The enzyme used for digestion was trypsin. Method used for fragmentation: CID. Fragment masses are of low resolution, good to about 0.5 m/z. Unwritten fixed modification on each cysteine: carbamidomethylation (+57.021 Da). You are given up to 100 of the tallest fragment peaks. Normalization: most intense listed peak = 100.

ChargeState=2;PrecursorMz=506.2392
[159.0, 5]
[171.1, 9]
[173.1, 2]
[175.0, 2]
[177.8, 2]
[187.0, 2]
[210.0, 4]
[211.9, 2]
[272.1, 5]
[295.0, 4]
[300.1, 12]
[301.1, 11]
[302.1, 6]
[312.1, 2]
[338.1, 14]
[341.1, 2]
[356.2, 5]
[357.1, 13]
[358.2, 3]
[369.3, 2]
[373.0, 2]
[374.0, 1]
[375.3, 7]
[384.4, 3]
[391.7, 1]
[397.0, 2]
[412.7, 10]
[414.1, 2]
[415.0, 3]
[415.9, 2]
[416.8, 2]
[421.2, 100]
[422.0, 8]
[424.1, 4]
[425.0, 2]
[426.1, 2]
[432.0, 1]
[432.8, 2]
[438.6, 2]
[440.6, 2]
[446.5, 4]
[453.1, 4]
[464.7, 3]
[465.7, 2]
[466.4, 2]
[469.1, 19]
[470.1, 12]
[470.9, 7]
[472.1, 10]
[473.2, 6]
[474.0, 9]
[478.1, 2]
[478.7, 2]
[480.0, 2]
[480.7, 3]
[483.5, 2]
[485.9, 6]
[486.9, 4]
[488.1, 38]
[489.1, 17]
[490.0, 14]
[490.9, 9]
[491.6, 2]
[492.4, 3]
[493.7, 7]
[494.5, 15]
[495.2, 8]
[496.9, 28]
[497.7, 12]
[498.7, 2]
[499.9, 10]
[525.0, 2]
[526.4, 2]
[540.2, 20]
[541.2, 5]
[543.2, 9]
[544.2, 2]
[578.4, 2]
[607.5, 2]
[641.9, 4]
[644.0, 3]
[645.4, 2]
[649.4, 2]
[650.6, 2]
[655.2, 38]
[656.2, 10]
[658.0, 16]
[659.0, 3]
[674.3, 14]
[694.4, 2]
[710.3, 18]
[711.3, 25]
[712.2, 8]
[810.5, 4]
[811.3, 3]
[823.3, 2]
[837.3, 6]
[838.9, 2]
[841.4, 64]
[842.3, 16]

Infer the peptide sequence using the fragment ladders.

Neutral precursor mass: 1010.464 Da, from m/z 506.2392 at charge 2+.

The y series is read from the C-terminus and starts from water plus a proton (19.018):
y1 175.0: +156.0 = R
y2 338.1: +163.1 = Y
y3 469.1: +131.0 = M
y4 540.2: +71.1 = A
y5 655.2: +115.0 = D
y6 841.4: +186.2 = W
Subtracting the last y ion from MH+: 170.1 = tentatively A + V, or G + L/I, order unknown

b-ion ladder, read starting at the N-terminus, from a single proton (1.007):
b2 171.1: +170.1 = tentatively A + V, or G + L/I, order unknown
b3 357.1: +186.0 = W
b4 472.1: +115.0 = D
b5 543.2: +71.1 = A
b6 674.3: +131.1 = M
b7 837.3: +163.0 = Y
Last b -> MH+ - H2O (whole peptide): 156.2 = R

Partial sequence: (170.1 Da)WDAMYR.

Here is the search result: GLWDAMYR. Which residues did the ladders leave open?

GL accounts for the 170.1 gap (calc. 170.106).
Its calculated mass is 1010.464 Da, and the precursor gives 1010.464.

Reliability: 0.99
Fragment matches: imm W at 159.0; b_2 at 171.1; y_1 at 175.0; y_2 at 338.1; b_3 at 357.1; b_3 13C at 358.2; y_6^2+ at 421.2; y_3 at 469.1; b_4 at 472.1; y_4 at 540.2; y_4 13C at 541.2; b_5 at 543.2; b_5 13C at 544.2; y_5 at 655.2; b_6 at 674.3; b_7 at 837.3; y_6 at 841.4; y_6 13C at 842.3